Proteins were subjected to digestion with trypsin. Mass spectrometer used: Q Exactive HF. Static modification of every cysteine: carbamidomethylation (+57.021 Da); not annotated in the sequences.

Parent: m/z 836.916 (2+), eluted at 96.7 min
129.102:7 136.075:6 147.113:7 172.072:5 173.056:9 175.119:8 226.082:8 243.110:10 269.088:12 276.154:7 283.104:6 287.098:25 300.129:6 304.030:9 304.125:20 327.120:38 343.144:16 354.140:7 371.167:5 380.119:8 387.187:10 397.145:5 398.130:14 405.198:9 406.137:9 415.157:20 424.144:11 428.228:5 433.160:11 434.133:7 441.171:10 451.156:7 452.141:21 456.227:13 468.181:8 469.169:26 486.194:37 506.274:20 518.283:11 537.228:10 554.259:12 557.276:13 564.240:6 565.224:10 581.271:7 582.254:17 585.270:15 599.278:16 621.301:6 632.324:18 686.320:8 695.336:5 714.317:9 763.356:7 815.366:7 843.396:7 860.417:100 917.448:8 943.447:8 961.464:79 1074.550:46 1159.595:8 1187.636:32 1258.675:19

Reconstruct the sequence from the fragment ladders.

The 2+ precursor ion, m/z 836.916, has neutral mass 1671.817 Da.

y ladder, read from the C-terminal end, beginning with water plus a proton (19.018):
y1 147.113: +128.095 = K
y2 276.154: +129.041 = E
y3 405.198: +129.044 = E
y4 518.283: +113.085 = L/I
y5 632.324: +114.041 = N
y7 860.417: +228.093 = possibly D + L/I, or E + V, or M + P, or N + N
y8 961.464: +101.047 = T
y9 1074.550: +113.086 = L/I
y10 1187.636: +113.086 = L/I
y11 1258.675: +71.039 = A
Remaining mass between the last y ion and MH+: 414.15 = residues left unassigned

b ladder, read from the N-terminal end, beginning with a proton (1.007):
b2 173.056: +172.049 = possibly D + G
b3 287.098: +114.042 = N
b4 415.157: +128.059 = Q
b5 486.194: +71.037 = A
b6 599.278: +113.084 = L/I

From these steps alone: {172.049}NQALLT{228.093}NLEEK. I and L are not distinguished.

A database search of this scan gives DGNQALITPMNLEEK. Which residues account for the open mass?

172.049: DG, 172.048 by calculation
228.093: PM, 228.093 by calculation
Its calculated mass is 1671.814 Da, and the precursor gives 1671.817.

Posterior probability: 99%
Identified fragments:
y1-H2O 129.102
y1 147.113
int GN 172.072
b2 173.056
int NQ 243.110
b3-H2O 269.088
y2 276.154
b3 287.098
int GNQ 300.129
int PMN 343.144
int GNQA 371.167
y3-H2O 387.187
b4-H2O 397.145
b4-NH3 398.130
y3 405.198
b4 415.157
int PMNL 456.227
b5-H2O 468.181
b5-NH3 469.169
b5 486.194
y4 518.283
b6-H2O 581.271
b6-NH3 582.254
int PMNLE 585.270
b6 599.278
y5 632.324
b7-NH3 695.336
int PMNLEE 714.317
y7-NH3 843.396
y7 860.417
y8-H2O 943.447
y8 961.464
y9 1074.550
y10 1187.636
y11 1258.675